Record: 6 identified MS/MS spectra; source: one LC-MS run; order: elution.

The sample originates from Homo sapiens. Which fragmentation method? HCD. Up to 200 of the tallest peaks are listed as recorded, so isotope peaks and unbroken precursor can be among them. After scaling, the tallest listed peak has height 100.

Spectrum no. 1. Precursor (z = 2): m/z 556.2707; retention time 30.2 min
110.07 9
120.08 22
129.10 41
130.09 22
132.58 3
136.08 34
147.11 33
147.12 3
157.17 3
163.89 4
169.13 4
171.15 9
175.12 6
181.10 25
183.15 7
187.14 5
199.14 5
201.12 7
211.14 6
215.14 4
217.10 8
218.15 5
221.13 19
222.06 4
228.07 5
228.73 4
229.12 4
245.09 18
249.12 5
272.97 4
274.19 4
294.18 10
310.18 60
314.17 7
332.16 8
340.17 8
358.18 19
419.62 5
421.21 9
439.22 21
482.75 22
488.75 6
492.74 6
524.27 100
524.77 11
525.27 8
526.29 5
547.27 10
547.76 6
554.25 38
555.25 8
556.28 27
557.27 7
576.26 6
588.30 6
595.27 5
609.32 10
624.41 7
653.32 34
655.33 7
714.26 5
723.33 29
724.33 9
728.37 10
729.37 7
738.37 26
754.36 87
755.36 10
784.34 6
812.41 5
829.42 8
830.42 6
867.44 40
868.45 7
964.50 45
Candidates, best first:
1. M[Oxidation]PLTVDEYK 0.99
Molecular formula: C49H78N10O17S | Calculated mass: 1110.5267 Da | Organism: Homo sapiens | Observed mass: 1110.527 Da
Peak identities:
m/z 524.27: parent-CH4SO++
m/z 754.36: y6
m/z 310.18: y2
m/z 964.50: y8
m/z 129.10: y1-H2O
m/z 867.44: y7
m/z 554.25: y4
m/z 136.08: imm Y
m/z 653.32: y5
m/z 147.11: y1
m/z 738.37: b7-CH4SO
m/z 181.10: b2-CH4SO
m/z 130.09: y1-NH3
m/z 482.75: y8++
m/z 439.22: y3
m/z 358.18: b3
m/z 245.09: b2
m/z 524.77: parent-CH4SO++ isotope
m/z 547.27: parent-H2O++
m/z 755.36: y6 isotope
m/z 609.32: b6-CH4SO
m/z 294.18: b3-CH4SO
m/z 421.21: y3-H2O
m/z 340.17: b3-H2O
m/z 525.27: parent-CH4SO++ 2nd isotope
m/z 555.25: y4 isotope
m/z 217.10: a2
m/z 655.33: PLTVDE internal
m/z 183.15: PL-CO internal
m/z 201.12: TV internal
m/z 868.45: y7 isotope
m/z 547.76: parent-NH3++
m/z 211.14: PL internal
m/z 526.29: PLTVD internal
m/z 187.14: LT-CO internal
m/z 215.14: LT internal

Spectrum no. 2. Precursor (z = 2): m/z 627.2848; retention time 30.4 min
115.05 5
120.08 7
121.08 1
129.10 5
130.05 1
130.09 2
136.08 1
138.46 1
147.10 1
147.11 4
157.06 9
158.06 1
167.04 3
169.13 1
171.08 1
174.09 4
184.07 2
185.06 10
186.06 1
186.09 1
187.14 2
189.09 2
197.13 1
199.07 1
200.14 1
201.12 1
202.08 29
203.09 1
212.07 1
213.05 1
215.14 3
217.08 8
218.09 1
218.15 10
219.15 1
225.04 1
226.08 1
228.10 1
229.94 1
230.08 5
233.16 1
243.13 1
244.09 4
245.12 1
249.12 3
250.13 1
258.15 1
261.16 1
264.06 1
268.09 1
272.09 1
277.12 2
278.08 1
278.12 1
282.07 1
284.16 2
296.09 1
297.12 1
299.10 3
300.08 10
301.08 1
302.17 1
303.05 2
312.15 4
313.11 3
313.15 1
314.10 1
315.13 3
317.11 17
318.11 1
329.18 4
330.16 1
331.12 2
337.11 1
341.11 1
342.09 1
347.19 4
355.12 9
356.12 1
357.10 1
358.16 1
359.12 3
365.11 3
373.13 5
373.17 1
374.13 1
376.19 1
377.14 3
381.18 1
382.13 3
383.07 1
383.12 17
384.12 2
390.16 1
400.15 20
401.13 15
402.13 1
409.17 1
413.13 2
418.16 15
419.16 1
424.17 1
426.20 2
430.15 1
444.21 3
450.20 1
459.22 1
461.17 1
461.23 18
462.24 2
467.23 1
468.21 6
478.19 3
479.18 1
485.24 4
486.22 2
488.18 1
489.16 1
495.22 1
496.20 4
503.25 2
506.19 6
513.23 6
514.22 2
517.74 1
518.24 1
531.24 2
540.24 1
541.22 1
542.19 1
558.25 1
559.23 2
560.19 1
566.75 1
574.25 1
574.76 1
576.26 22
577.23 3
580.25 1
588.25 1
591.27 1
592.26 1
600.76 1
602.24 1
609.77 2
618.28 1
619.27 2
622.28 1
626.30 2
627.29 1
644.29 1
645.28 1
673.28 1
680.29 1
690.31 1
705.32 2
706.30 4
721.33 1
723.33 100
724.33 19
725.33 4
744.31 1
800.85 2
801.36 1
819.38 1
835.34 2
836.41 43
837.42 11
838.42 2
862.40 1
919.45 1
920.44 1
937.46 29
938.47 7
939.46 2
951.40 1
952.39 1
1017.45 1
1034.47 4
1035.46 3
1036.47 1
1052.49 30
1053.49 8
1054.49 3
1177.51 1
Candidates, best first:
1. SNDTIFDNEAK 0.99
Molecular formula: C52H80N14O22 | Calculated mass: 1252.5572 Da | Organism: Homo sapiens | Observed mass: 1252.555 Da
Peak identities:
m/z 723.33: y6
m/z 836.41: y7
m/z 1052.49: y9
m/z 937.46: y8
m/z 202.08: b2
m/z 576.26: y5
m/z 400.15: b4-H2O
m/z 724.33: y6 isotope
m/z 461.23: y4
m/z 317.11: b3
m/z 418.16: b4
m/z 401.13: b4-NH3
m/z 837.42: y7 isotope
m/z 218.15: y2
m/z 185.06: b2-NH3
m/z 300.08: b3-NH3
m/z 1053.49: y9 isotope
m/z 217.08: DT internal
m/z 120.08: imm F
m/z 938.47: y8 isotope
m/z 513.23: b5-H2O
m/z 506.19: FDNE internal
m/z 129.10: y1-H2O
m/z 230.08: ND internal
m/z 725.33: y6 2nd isotope
m/z 244.09: NE internal
m/z 1034.47: y9-H2O
m/z 329.18: y3-H2O
m/z 147.11: y1
m/z 174.09: a2
m/z 706.30: y6-NH3
m/z 347.19: y3
m/z 359.12: DNE internal
m/z 377.14: FDN internal
m/z 1054.49: y9 2nd isotope
m/z 299.10: b3-H2O
m/z 313.11: NDT-H2O internal
m/z 315.13: NEA internal
m/z 444.21: y4-NH3
m/z 215.14: TI internal
m/z 838.42: y7 2nd isotope
m/z 462.24: y4 isotope
m/z 559.23: y5-NH3
m/z 503.25: a5
m/z 705.32: y6-H2O
m/z 130.09: y1-NH3
m/z 184.07: b2-H2O
m/z 187.14: TI-CO internal
m/z 189.09: DT-CO internal
m/z 531.24: b5
m/z 514.22: b5-NH3
m/z 331.12: NDT internal
m/z 430.15: DNEA internal
m/z 419.16: b4 isotope
m/z 203.09: b2 isotope
m/z 618.28: parent-H2O++
m/z 318.11: b3 isotope
m/z 517.74: y9-H2O++
m/z 819.38: y7-NH3
m/z 200.14: y2-H2O
m/z 920.44: y8-NH3
m/z 199.07: DT-H2O internal
m/z 197.13: TI-H2O internal
m/z 233.16: IF-CO internal
m/z 558.25: y5-H2O
m/z 297.12: NEA-H2O internal
m/z 341.11: DNE-H2O internal
m/z 390.16: a4
m/z 186.06: b2-NH3 isotope
m/z 919.45: y8-H2O
m/z 121.08: imm F isotope
m/z 330.16: y3-NH3
m/z 402.13: b4-NH3 isotope
m/z 518.24: y9-H2O++ isotope
m/z 574.76: y10-H2O++
m/z 226.08: NE-H2O internal
m/z 218.09: DT internal isotope
m/z 376.19: IFD internal
m/z 201.12: y2-NH3
m/z 261.16: IF internal
m/z 301.08: b3-NH3 isotope
m/z 219.15: y2 isotope

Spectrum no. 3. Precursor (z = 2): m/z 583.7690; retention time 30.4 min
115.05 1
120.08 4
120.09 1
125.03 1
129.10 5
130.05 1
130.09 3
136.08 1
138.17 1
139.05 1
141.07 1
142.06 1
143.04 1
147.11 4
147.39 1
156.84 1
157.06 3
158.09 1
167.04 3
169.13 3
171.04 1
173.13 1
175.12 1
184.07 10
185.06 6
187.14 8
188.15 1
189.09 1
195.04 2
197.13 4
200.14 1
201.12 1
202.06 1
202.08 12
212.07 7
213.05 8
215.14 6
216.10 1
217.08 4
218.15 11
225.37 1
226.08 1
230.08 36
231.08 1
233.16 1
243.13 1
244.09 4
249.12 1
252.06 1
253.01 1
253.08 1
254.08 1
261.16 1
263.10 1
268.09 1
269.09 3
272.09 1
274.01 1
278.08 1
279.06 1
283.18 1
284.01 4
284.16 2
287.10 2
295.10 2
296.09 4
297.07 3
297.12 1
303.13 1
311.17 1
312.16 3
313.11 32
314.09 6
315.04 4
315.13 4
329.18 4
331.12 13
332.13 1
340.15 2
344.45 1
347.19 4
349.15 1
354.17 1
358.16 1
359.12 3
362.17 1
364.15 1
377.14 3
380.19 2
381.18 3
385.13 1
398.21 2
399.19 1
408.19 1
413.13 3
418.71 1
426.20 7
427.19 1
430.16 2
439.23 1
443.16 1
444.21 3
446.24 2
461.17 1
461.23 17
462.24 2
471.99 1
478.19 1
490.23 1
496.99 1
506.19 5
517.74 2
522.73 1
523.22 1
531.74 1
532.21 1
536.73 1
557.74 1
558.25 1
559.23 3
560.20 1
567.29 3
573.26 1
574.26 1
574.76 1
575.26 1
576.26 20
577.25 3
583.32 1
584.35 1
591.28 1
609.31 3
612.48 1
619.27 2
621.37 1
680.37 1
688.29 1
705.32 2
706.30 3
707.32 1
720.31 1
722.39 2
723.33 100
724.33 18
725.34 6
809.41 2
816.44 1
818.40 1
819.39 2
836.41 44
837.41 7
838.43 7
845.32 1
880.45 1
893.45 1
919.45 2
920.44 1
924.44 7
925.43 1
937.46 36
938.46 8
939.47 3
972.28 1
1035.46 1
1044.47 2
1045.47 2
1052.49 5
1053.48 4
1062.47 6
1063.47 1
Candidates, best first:
1. NDTIFDNEAK 0.99
Molecular formula: C49H75N13O20 | Calculated mass: 1165.5251 Da | Organism: Homo sapiens | Observed mass: 1165.523 Da
Peak identities:
m/z 723.33: y6
m/z 836.41: y7
m/z 230.08: b2
m/z 937.46: y8
m/z 313.11: b3-H2O
m/z 576.26: y5
m/z 724.33: y6 isotope
m/z 461.23: y4
m/z 331.12: b3
m/z 202.08: a2
m/z 218.15: y2
m/z 187.14: TI-CO internal
m/z 213.05: b2-NH3
m/z 938.46: y8 isotope
m/z 837.41: y7 isotope
m/z 212.07: b2-H2O
m/z 426.20: b4-H2O
m/z 838.43: y7 2nd isotope
m/z 215.14: TI internal
m/z 314.09: b3-NH3
m/z 725.34: y6 2nd isotope
m/z 129.10: y1-H2O
m/z 506.19: FDNE internal
m/z 1052.49: y9
m/z 120.08: imm F
m/z 147.11: y1
m/z 244.09: NE internal
m/z 329.18: y3-H2O
m/z 197.13: TI-H2O internal
m/z 347.19: y3
m/z 217.08: DT internal
m/z 315.13: NEA internal
m/z 939.47: y8 2nd isotope
m/z 706.30: b6
m/z 377.14: FDN internal
m/z 444.21: b4
m/z 130.09: y1-NH3
m/z 359.12: DNE internal
m/z 462.24: y4 isotope
m/z 517.74: y9-H2O++
m/z 819.39: y7-NH3
m/z 705.32: y6-H2O
m/z 919.45: y8-H2O
m/z 430.16: DNEA internal
m/z 226.08: NE-H2O internal
m/z 231.08: b2 isotope
m/z 920.44: y8-NH3
m/z 233.16: IF-CO internal
m/z 573.26: b5-H2O
m/z 418.71: y7++
m/z 303.13: a3
m/z 688.29: b6-H2O
m/z 263.10: FD internal
m/z 558.25: y5-H2O
m/z 1035.46: y9-NH3
m/z 490.23: IFDN internal
m/z 200.14: y2-H2O
m/z 332.13: b3 isotope
m/z 575.26: parent-NH3++
m/z 427.19: b4-NH3
m/z 189.09: DT-CO internal
m/z 261.16: IF internal
m/z 362.17: y6++
m/z 818.40: y7-H2O
m/z 591.28: b5
m/z 201.12: y2-NH3
m/z 216.10: NE-CO internal
m/z 297.12: NEA-H2O internal
m/z 188.15: TI-CO internal isotope

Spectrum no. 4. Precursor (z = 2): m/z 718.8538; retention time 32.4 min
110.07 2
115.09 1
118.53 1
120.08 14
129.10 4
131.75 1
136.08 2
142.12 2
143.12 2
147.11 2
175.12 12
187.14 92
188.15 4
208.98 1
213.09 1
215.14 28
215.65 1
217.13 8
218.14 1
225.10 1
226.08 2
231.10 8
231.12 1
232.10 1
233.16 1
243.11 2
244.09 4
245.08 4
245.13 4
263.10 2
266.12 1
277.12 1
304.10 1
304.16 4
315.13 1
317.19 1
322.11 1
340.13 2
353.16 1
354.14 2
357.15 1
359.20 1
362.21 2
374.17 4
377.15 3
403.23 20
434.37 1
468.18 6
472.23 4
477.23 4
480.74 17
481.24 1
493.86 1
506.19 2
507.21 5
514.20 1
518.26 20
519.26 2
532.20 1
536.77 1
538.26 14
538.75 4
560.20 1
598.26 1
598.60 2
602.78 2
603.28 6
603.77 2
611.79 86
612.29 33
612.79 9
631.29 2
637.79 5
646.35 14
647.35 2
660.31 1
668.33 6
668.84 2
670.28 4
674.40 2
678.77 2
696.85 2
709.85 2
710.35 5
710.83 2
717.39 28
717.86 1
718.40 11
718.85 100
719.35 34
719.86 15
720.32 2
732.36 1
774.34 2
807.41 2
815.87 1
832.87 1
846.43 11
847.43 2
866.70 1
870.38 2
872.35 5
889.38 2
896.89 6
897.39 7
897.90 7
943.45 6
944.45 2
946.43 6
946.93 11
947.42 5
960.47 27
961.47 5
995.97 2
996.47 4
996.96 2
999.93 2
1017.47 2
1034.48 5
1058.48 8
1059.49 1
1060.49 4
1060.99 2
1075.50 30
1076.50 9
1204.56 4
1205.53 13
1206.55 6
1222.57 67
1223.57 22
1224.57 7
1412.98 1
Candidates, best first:
1. TIFDNEAKDVER 0.99
Molecular formula: C61H97N17O23 | Calculated mass: 1435.6943 Da | Organism: Homo sapiens | Observed mass: 1435.693 Da
Peak identities:
m/z 718.85: parent++
m/z 187.14: a2
m/z 611.79: y10++
m/z 1222.57: y10
m/z 719.35: parent++ isotope
m/z 612.29: y10++ isotope
m/z 1075.50: y9
m/z 215.14: b2
m/z 960.47: y8
m/z 1223.57: y10 isotope
m/z 518.26: y4
m/z 403.23: y3
m/z 480.74: y8++
m/z 719.86: parent++ 2nd isotope
m/z 646.35: y5
m/z 120.08: imm F
m/z 538.26: y9++
m/z 1205.53: y10-NH3
m/z 175.12: y1
m/z 846.43: y7
m/z 612.79: y10++ 2nd isotope
m/z 1076.50: y9 isotope
m/z 1058.48: y9-NH3
m/z 1224.57: y10 2nd isotope
m/z 603.28: y10-NH3++
m/z 668.33: y11++
m/z 943.45: y8-NH3
m/z 710.35: parent-NH3++
m/z 1034.48: b9
m/z 961.47: y8 isotope
m/z 188.15: a2 isotope
m/z 477.23: b4
m/z 244.09: NE internal
m/z 304.16: y2
m/z 538.75: y9++ isotope
m/z 1204.56: y10-H2O
m/z 472.23: y8-NH3++
m/z 377.15: FDN internal
m/z 263.10: FD internal
m/z 602.78: y10-H2O++
m/z 362.21: b3
m/z 506.19: FDNE internal
m/z 774.34: b7-NH3
m/z 709.85: parent-H2O++
m/z 226.08: NE-H2O internal
m/z 944.45: y8-NH3 isotope
m/z 647.35: y5 isotope
m/z 519.26: y4 isotope
m/z 847.43: y7 isotope
m/z 481.24: y8++ isotope
m/z 315.13: NEA internal
m/z 359.20: y6++

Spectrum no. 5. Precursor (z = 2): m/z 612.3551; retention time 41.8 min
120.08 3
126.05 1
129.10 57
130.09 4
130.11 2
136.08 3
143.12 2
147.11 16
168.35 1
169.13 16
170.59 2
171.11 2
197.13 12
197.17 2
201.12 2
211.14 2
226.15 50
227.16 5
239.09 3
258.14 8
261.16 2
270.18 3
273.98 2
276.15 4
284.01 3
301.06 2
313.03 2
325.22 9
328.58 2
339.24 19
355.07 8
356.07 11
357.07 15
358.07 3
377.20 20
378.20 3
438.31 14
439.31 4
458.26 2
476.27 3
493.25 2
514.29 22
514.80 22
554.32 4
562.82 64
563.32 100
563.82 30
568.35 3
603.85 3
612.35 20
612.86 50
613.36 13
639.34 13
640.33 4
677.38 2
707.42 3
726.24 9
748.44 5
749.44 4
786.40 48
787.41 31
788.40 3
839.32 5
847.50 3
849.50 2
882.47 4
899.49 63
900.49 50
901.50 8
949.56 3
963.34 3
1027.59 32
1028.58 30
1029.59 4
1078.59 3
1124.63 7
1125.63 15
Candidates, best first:
1. VPKIFYVTEK 0.99
Molecular formula: C60H94N12O15 | Calculated mass: 1222.6962 Da | Organism: Homo sapiens | Observed mass: 1222.696 Da
Peak identities:
m/z 562.82: y9++
m/z 899.49: y7
m/z 129.10: y1-H2O
m/z 900.49: y7 isotope
m/z 226.15: PK internal
m/z 786.40: y6
m/z 1027.59: y8
m/z 787.41: y6 isotope
m/z 514.80: y8++ isotope
m/z 514.29: y8++
m/z 612.35: parent++
m/z 377.20: y3
m/z 339.24: PKI internal
m/z 147.11: y1
m/z 169.13: a2
m/z 438.31: b4
m/z 639.34: y5
m/z 197.13: b2
m/z 325.22: b3
m/z 258.14: y2-H2O
m/z 901.50: y7 2nd isotope
m/z 1124.63: y9
m/z 227.16: PK internal isotope
m/z 748.44: b6
m/z 276.15: y2
m/z 130.09: y1-NH3
m/z 749.44: b6 isotope
m/z 439.31: b4 isotope
m/z 554.32: y9-NH3++
m/z 120.08: imm F
m/z 136.08: imm Y
m/z 476.27: y4
m/z 378.20: y3 isotope
m/z 847.50: b7
m/z 568.35: b5-NH3
m/z 458.26: y4-H2O
m/z 130.11: y1-H2O isotope
m/z 201.12: VT internal
m/z 261.16: IF internal

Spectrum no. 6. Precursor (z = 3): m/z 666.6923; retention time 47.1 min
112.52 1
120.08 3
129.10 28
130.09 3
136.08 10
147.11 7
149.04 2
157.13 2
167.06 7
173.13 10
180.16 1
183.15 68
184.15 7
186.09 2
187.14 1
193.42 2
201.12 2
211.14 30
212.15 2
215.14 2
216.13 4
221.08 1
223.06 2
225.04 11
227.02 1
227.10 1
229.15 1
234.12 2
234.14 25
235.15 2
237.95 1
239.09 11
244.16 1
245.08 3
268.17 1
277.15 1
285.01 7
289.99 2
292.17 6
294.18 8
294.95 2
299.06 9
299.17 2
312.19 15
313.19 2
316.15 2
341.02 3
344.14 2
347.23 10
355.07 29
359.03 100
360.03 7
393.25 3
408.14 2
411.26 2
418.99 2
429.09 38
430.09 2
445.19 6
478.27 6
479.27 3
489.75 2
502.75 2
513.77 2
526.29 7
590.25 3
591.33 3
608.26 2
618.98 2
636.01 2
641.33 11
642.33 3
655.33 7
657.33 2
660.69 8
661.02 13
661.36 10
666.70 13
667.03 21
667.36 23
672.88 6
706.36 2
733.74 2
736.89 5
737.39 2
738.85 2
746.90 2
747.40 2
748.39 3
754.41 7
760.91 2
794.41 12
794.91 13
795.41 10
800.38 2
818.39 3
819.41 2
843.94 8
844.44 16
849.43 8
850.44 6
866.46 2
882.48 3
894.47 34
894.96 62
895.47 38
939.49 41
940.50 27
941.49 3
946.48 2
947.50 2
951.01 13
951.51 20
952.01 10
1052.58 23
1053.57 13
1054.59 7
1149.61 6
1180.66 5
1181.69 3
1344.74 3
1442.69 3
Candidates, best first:
1. PLTVDEYKIGQLYMISK 0.99
Molecular formula: C92H148N20O27S | Calculated mass: 1997.0544 Da | Organism: Homo sapiens | Observed mass: 1997.055 Da
Peak identities:
m/z 183.15: a2
m/z 894.96: y15++ isotope
m/z 939.49: y8
m/z 895.47: y15++ 2nd isotope
m/z 894.47: y15++
m/z 211.14: b2
m/z 129.10: y1-H2O
m/z 940.50: y8 isotope
m/z 234.14: y2
m/z 1052.58: y9
m/z 667.36: parent+++ 2nd isotope
m/z 667.03: parent+++ isotope
m/z 951.51: y16++ isotope
m/z 844.44: y14++ isotope
m/z 312.19: b3
m/z 951.01: y16++
m/z 661.02: parent-NH3+++
m/z 666.70: parent+++
m/z 794.41: y13++
m/z 641.33: y5
m/z 136.08: imm Y
m/z 661.36: parent-NH3+++ isotope
m/z 347.23: y3
m/z 173.13: TV-CO internal
m/z 952.01: y16++ 2nd isotope
m/z 660.69: parent-H2O+++
m/z 294.18: b3-H2O
m/z 843.94: y14++
m/z 655.33: b6
m/z 754.41: y6
m/z 147.11: y1
m/z 526.29: b5
m/z 184.15: a2 isotope
m/z 445.19: TVDE internal
m/z 478.27: y4
m/z 292.17: YK internal
m/z 1180.66: y10
m/z 736.89: y12++
m/z 216.13: y2-H2O
m/z 882.48: y7
m/z 393.25: b4-H2O
m/z 130.09: y1-NH3
m/z 245.08: DE internal
m/z 479.27: y4 isotope
m/z 642.33: y5 isotope
m/z 818.39: b7
m/z 946.48: b8
m/z 316.15: TVD internal
m/z 408.14: DEY internal
m/z 737.39: y12++ isotope
m/z 235.15: y2 isotope
m/z 800.38: b7-H2O
m/z 201.12: TV internal
m/z 299.17: IGQ internal
m/z 313.19: b3 isotope
m/z 344.14: VDE internal
m/z 215.14: LT internal
m/z 411.26: b4
m/z 760.91: b13++
m/z 212.15: b2 isotope
m/z 186.09: GQ internal
m/z 277.15: LY internal
m/z 187.14: LT-CO internal